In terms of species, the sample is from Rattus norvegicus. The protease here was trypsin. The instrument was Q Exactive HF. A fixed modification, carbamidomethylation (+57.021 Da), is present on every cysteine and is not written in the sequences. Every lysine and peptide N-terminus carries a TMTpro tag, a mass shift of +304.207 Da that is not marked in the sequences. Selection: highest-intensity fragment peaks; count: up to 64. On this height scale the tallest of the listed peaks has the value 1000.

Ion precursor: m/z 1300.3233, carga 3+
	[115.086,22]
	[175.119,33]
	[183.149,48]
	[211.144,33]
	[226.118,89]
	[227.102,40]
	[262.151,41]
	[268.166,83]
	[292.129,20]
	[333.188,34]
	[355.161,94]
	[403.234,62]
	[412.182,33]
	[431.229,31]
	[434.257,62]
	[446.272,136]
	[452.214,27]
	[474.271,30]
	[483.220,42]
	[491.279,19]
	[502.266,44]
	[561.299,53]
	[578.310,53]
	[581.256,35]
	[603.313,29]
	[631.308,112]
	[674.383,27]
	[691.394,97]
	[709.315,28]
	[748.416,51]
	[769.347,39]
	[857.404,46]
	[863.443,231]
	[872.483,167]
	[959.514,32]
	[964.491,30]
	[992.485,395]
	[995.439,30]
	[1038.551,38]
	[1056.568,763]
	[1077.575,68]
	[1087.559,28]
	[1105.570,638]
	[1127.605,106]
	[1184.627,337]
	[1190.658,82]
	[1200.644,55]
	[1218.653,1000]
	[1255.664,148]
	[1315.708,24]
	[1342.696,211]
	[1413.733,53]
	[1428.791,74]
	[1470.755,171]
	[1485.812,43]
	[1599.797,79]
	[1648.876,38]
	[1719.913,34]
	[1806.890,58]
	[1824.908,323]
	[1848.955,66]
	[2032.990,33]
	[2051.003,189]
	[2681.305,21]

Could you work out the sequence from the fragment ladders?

The 3+ precursor at m/z 1300.3233 corresponds to a neutral mass of 3897.948 Da.

y series, reading in from the C-terminus, initial value water plus a proton (19.018):
y1 175.119: +156.101 = R
y2 262.151: +87.032 = S
y3 333.188: +71.037 = A
y4 446.272: +113.084 = L/I
y5 561.299: +115.027 = D
y6 674.383: +113.084 = L/I
y8 872.483: +198.100 = a gap that fits P + T (order open)
y9 959.514: +87.031 = S
y10 1056.568: +97.054 = P
y11 1127.605: +71.037 = A
y12 1184.627: +57.022 = G
y13 1255.664: +71.037 = A
y14 1342.696: +87.032 = S
y15 1413.733: +71.037 = A
y16 1470.755: +57.022 = G
y17 1599.797: +129.042 = E
y19 1824.908: +225.111 = a gap that fits P + Q (order open)
y21 2051.003: +226.095 = a gap that fits E + P (order open)
y? 2681.305: +630.302 = a gap of unknown composition
Step from the final y ion to the whole peptide (MH+): 1217.65 = a gap of unknown composition

The b ladder begins at 1.007 (a proton) and is read from the N-terminus:
b1 434.257: +433.250 = E with the terminal +304.21
b2 491.279: +57.022 = G
b3 578.310: +87.031 = S
b4 691.394: +113.084 = L/I
b5 748.416: +57.022 = G
b6 863.443: +115.027 = D
b7 992.485: +129.042 = E
b8 1105.570: +113.085 = L/I
b9 1218.653: +113.083 = L/I
b10 1315.708: +97.055 = P
b11 1428.791: +113.083 = L/I
b12 1485.812: +57.021 = G
b13 1648.876: +163.064 = Y
b14 1719.913: +71.037 = A
b15 1848.955: +129.042 = E

So far the sequence reads EGSLGDELLPLGYAE[226.095][225.111]EGASAGAPS[198.100]LDLASR, with masses in place of the unread parts. L stands for leucine or isoleucine, which have the same mass.

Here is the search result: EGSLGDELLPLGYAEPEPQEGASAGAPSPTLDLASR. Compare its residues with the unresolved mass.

PE weighs 226.095, for the gap of 226.095.
PQ weighs 225.111, for the gap of 225.111.
PT weighs 198.100, for the gap of 198.100.
The whole peptide comes to 3897.944 Da, against 3897.948 measured.

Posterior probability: 0.99
Annotation: y1 175.119; int. LP-CO 183.149; int. LP 211.144; int. PQ 226.118; int. EP 227.102; y2 262.151; int. PLG 268.166; int. GYA 292.129; y3 333.188; int. EPQ 355.161; int. PQEG 412.182; int. PLGY 431.229; b1 434.257; y4 446.272; int. PEPQ 452.214; int. PQEGA 483.220; b2 491.279; int. PLGYA 502.266; y5 561.299; b3 578.310; int. PEPQE 581.256; int. PLGYAE 631.308; y6 674.383; b4 691.394; b5 748.416; b6 863.443; y8 872.483; y9 959.514; a7 964.491; b7 992.485; y10-H2O 1038.551; y10 1056.568; a8 1077.575; b8-H2O 1087.559; b8 1105.570; y11 1127.605; y12 1184.627; a9 1190.658; b9-H2O 1200.644; b9 1218.653; y13 1255.664; b10 1315.708; y14 1342.696; y15 1413.733; b11 1428.791; y16 1470.755; b12 1485.812; y17 1599.797; b13 1648.876; b14 1719.913; y19-H2O 1806.890; y19 1824.908; b15 1848.955; y21-H2O 2032.990; y21 2051.003; y27 2681.305